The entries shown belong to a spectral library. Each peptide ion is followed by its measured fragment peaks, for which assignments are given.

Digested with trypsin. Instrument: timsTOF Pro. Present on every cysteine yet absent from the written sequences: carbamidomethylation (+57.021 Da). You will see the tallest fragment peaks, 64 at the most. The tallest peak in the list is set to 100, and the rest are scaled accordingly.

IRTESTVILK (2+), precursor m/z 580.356
225.096(1) 260.194(8)[y2+] 288.196(1)
314.207(2)[int(TVI)] 329.217(2) 335.187(2)
339.206(1) 373.281(3)[y3+] 385.681(2)
394.721(1) 401.187(2) 437.261(1)
459.277(2) 472.290(2) 473.244(1)
473.281(2) 491.255(2) 500.283(9)[b4+]
506.781(1) 542.224(2) 544.295(2)
554.284(1) 559.324(2) 587.317(8)[b5+]
616.334(4) 633.295(4) 633.313(3)
642.358(2) 644.332(5) 652.329(7)
654.346(3) 658.354(2) 660.365(14)[a6+]
660.385(3) 670.255(1) 670.352(12)[b6-H2O+]
671.330(2)[b6-NH3+] 672.360(2) 679.365(3)
687.372(2) 688.359(42)[b6+] 715.406(7)
741.432(2) 743.407(11) 752.396(2)
759.432(52)[a7+] 759.469(2) 769.421(2)[b7-H2O+]
770.354(2) 786.440(2) 787.427(100)[b7+]
829.500(2) 854.416(3) 872.517(53)[y8-H2O+]
872.574(2) 873.566(2) 899.525(2)
900.512(53)[b8+] 901.546(1) 917.419(2)
985.602(17)[a9+] 1013.591(14)[b9+] 1013.685(2)
1159.702(59)[precursor+]
P(correct): 0.99

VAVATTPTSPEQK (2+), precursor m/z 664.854
225.161(4) 239.144(2) 270.178(7)[b3+]
275.172(10)[y2+] 327.162(2) 341.216(4)[b4+]
341.227(4) 343.157(2) 351.165(2)
353.217(3) 355.167(2) 393.702(6)[y7++]
396.266(3) 408.228(2) 409.224(2)
421.689(2) 424.259(2)[b5-H2O+] 426.234(3)
435.221(2)[y8-H2O++] 437.182(2) 444.246(3)
484.239(4)[y4-NH3+] 488.228(2) 488.690(2)
488.714(2) 501.265(31)[y4+] 521.265(3)[y10-H2O++]
525.307(9)[b6-H2O+] 548.778(2) 561.789(3)
570.285(4)[y5-H2O+] 570.799(5)[y11-H2O++] 575.792(3)
588.296(16)[y5+] 594.737(3) 597.809(2)
598.312(2) 615.325(2)[y12++] 619.250(2)
640.289(7)[int(PTSPEQ)] 643.330(2) 646.844(6)
650.305(3) 657.319(3) 658.300(4)
689.357(5) 690.336(3) 699.336(3)
742.369(3) 768.381(11)[y7-H2O+] 786.396(100)[y7+]
786.430(4) 806.360(2) 870.414(2)[y8-NH3+]
887.444(29)[y8+] 887.645(2) 952.470(5)
970.525(3) 988.493(39)[y9+] 998.502(2)
1041.523(7)[y10-H2O+] 1059.531(24)[y10+] 1158.595(4)[y11+]
1310.677(7)
P(correct): 0.99

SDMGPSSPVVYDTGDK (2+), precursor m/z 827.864
262.139(2)[y2+] 293.124(2) 319.158(4)[y3+]
363.130(2)[a4+] 373.116(5)[b4-H2O+] 391.127(10)[b4+]
420.207(11)[y4+] 428.181(3) 442.171(3)
460.182(3)[a5+] 468.243(3)[int(PSSPV)] 478.157(2)
488.182(3)[b5+] 517.219(2)[y5-H2O+] 531.757(3)[y10-H2O++]
532.253(3)[y10-NH3++] 535.234(14)[y5+] 539.188(2)
557.199(6)[b6-H2O+] 567.307(3) 574.278(4)
575.209(6)[b6+] 599.225(2) 615.294(2)
626.223(11) 632.803(35)[y12++] 634.246(2)[a7+]
643.303(2) 644.231(19)[b7-H2O+] 653.812(2)
661.315(29)[y13++] 662.243(17)[b7+] 664.245(4)
698.295(36)[y6+] 701.305(2) 710.819(2)
774.875(2) 797.365(29)[y7+] 820.323(2)
847.380(3) 858.360(4)[b9+] 896.431(5)[y8+]
902.418(2) 929.436(2)[a10+] 939.427(4)[b10-H2O+]
957.427(8)[b10+] 958.447(2) 977.494(2)
993.484(100)[y9+] 994.541(3) 1080.518(30)[y10+]
1118.498(4) 1167.549(7)[y11+] 1169.546(2)
1246.584(4)[y12-H2O+] 1264.602(27)[y12+] 1303.609(6)[y13-H2O+]
1321.627(13)[y13+] 1322.626(18)[y13+ isotope] 1452.664(32)[y14+]
1602.679(3) 1618.694(6) 1636.718(22)
1654.724(44)[precursor+]
P(correct): 0.99

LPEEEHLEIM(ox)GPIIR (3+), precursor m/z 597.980
311.623(4) 373.650(5) 409.016(4)
424.710(5)[b7++] 485.182(6) 498.339(9)[y4+]
498.809(4) 503.213(4) 509.231(6)[int(EEHL)]
533.617(4) 537.225(3) 538.954(8)
548.138(4) 554.254(3) 554.280(4)
554.616(6) 555.361(31)[y5+] 565.132(3)
566.348(5) 577.259(4) 591.330(4)
601.697(4) 611.374(4) 616.342(3)
619.293(4)[b10++] 621.852(5) 622.245(8)[int(PEEEH)]
631.199(3) 638.395(14)[y6-CH4SO+] 639.275(4)
646.784(3) 653.358(3)[y11-H2O++] 662.860(6)
666.234(5) 667.276(3) 702.407(7)[y6+]
704.397(3) 704.417(3) 725.454(4)
726.873(6)[y12++] 728.375(4) 731.298(3)
731.863(3) 735.327(5)[b6+] 736.339(5)
750.396(5) 751.478(18)[y7-CH4SO+] 759.402(8)
759.906(20) 767.317(16) 775.917(5)
812.389(6) 815.487(13)[y7+] 815.920(5)
864.375(44) 880.536(4) 926.518(4)[y8-H2O+]
944.521(13)[y8+] 977.464(5)[b8+] 993.597(3)
1057.599(6)[y9+] 1581.788(28)[y13+] 1614.840(19)[y14-CH4SO+]
1678.841(100)[y14+]
P(correct): 0.99